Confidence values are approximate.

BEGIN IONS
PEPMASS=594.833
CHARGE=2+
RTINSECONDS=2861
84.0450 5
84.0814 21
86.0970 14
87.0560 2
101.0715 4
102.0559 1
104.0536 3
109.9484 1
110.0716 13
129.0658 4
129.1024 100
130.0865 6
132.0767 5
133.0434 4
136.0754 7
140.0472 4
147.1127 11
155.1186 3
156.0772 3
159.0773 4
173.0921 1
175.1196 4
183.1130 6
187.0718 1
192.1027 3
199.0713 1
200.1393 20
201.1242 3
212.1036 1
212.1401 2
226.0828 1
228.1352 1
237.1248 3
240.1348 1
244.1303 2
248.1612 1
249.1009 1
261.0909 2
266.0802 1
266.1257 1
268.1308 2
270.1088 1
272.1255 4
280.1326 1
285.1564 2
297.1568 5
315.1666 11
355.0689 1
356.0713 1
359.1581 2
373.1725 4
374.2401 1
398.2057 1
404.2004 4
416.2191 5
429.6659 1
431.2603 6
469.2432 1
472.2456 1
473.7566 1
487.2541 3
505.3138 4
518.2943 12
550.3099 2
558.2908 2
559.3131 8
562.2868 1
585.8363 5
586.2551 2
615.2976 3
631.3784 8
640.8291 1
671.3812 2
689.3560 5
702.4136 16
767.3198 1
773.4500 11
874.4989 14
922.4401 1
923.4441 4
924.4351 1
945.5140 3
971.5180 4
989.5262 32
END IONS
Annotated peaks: 129.1024 is y1-H2O, 989.5262 is y11, 84.0814 is Imm-K-NH3, 200.1393 is b2, 702.4136 is y8, 874.4989 is y10, 86.0970 is Imm-L/I, 518.2943 is y6, 315.1666 is b3, 147.1127 is y1, 773.4500 is y9, 631.3784 is y7, 559.3131 is y12²⁺, 183.1130 is b2-NH3, 431.2603 is y5, 130.0865 is y1-NH3, 297.1568 is b3-H2O, 416.2191 is b4, 971.5180 is y11-H2O, 487.2541 is b5, 201.1242 is int(LS), 558.2908 is b6, 550.3099 is y12-H2O²⁺, 244.1303 is int(KD), 359.1581 is int(DTAA), 285.1564 is int(GGGL), 228.1352 is int(GGL), 469.2432 is b5-H2O, 173.0921 is int(TA), 374.2401 is y4, 398.2057 is b4-H2O
Best match: AKDTAALSGGGLK [99%]
Modified residues: none
Molecular formula: C50H89N15O18
Calculated monoisotopic mass: 1187.6510 Da
Intensity explained: 70%
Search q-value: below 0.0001
From protein: Sorting nexin-2 (NEMVEDRAFT_v1g134716, A7SW17)
Protein positions: 142-154
Taxon: Nematostella vectensis
Observed mass: 1187.651 Da
Order taken from the database: G10-L12

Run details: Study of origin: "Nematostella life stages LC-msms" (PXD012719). The sample under study is from Nematostella vectensis. The digestion used trypsin. Fragmentation: HCD; instrument: Q Exactive.